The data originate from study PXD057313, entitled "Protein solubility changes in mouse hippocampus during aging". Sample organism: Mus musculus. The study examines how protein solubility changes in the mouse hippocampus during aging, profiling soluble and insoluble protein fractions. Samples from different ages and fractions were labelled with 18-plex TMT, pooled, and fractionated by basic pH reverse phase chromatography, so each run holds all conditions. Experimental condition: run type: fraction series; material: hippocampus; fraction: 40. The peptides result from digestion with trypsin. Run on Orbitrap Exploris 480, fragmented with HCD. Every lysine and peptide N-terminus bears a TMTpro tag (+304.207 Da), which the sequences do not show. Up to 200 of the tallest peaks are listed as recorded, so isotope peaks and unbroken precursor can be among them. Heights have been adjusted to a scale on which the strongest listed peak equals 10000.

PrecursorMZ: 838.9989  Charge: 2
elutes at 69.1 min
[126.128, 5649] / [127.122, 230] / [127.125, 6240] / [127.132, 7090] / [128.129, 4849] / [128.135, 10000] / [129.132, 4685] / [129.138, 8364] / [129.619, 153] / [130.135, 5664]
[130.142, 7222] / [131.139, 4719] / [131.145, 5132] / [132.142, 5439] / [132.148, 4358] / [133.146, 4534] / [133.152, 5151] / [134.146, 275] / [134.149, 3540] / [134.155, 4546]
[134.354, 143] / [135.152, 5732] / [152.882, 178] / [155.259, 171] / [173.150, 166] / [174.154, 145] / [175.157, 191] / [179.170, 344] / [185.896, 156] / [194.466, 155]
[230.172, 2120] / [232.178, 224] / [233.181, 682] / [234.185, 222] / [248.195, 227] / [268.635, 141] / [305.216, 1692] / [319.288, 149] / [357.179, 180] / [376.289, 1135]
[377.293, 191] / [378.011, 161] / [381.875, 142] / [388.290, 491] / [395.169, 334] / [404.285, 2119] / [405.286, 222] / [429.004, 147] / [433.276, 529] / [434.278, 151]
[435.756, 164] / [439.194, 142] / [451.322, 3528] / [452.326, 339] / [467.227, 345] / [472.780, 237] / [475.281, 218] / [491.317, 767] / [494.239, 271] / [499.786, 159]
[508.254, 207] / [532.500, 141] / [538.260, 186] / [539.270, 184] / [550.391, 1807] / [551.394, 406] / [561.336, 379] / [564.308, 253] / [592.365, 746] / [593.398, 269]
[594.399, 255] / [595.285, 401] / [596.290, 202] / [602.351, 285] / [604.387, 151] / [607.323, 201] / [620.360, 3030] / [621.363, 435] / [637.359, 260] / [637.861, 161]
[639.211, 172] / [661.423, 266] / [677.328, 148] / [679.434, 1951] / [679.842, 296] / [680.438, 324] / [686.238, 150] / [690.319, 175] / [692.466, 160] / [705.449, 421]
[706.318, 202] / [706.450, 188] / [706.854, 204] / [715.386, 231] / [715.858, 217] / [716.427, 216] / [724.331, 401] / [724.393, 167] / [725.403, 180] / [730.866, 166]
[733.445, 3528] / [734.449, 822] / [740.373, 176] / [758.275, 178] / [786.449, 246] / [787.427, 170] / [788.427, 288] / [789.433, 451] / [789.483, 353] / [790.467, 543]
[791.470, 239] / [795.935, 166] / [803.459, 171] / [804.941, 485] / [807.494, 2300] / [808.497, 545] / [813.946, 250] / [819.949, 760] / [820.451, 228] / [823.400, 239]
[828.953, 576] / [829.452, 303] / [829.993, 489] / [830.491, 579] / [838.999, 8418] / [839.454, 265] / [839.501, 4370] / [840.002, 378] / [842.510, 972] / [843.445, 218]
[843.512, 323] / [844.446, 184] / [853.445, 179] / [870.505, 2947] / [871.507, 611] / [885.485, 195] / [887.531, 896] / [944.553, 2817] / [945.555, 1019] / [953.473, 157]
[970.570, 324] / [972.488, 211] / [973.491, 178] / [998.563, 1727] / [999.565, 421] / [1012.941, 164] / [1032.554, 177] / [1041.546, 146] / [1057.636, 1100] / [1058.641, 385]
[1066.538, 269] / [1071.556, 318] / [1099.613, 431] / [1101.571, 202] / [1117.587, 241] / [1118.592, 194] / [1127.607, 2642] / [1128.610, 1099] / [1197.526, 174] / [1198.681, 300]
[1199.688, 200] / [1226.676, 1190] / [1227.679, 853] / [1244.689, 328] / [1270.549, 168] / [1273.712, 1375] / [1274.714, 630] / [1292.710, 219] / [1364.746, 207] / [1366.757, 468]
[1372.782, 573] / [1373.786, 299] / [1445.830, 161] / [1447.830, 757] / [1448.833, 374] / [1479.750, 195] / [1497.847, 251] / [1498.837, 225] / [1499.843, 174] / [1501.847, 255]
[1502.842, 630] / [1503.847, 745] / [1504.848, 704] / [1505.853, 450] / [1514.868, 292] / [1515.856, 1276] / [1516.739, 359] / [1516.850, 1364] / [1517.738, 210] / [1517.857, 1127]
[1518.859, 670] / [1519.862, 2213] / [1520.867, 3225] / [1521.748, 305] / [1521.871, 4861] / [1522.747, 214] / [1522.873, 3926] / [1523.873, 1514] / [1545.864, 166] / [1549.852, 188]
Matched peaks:
ion	m/z
y1	451.32
y2	550.39
y3	679.43
y4	807.49
y5	944.55
y5^2+	472.78
y6	1057.64
y8	1273.71
y8^2+	637.36
b1	404.29
b2	491.32
b3	620.36
b4	733.45
b5	870.51
b5^2+	435.76
b6	998.56
b6^2+	499.79
b7	1127.61
b7^2+	564.31
b8	1226.68
y3-H2O	661.42
y4-H2O	789.48
y4-NH3	790.47
b3-H2O	602.35
a1	376.29
a3	592.37
a4	705.45
a5	842.51
a6	970.57
a7	1099.61
a8	1198.68
precursor-H2O^2+	829.99
precursor-NH3^2+	830.49
precursor^2+	839.00
int. QEV	357.18
int. HQE	395.17
int. SELH	467.23
int. HQEV	494.24
int. ELHQ	508.25
tag ion	305.22
reporter ion	126.13
reporter ion	127.12
reporter ion	127.13
reporter ion	127.13
reporter ion	128.13
reporter ion	128.14
reporter ion	129.13
reporter ion	129.14
reporter ion	130.14
reporter ion	130.14
reporter ion	131.14
reporter ion	131.15
reporter ion	132.14
reporter ion	132.15
reporter ion	133.15
reporter ion	133.15
reporter ion	134.15
reporter ion	134.15
reporter ion	134.16
reporter ion	135.15
a1 isotope	377.29
b1 isotope	405.29
y1 isotope	452.33
y2 isotope	551.39
b3 isotope	621.36
y8^2+ isotope	637.86
y3 isotope	680.44
a4 isotope	706.45
b4 isotope	734.45
y4-NH3 isotope	791.47
y4 isotope	808.50
precursor^2+ isotope	839.50
precursor^2+ 2nd isotope	840.00
a5 isotope	843.51
b5 isotope	871.51
y5 isotope	945.56
b6 isotope	999.57
y6 isotope	1058.64
b7 isotope	1128.61
a8 isotope	1199.69
b8 isotope	1227.68
y8 isotope	1274.71
Assignment: VSELHQEVK
Confidence: high, 99%
Calculated monoisotopic mass: 1675.9754 Da
Matched intensity: 77%
Bond coverage: 8 of 8
Observed mass: 1675.983 Da
Stretches of unproven order: none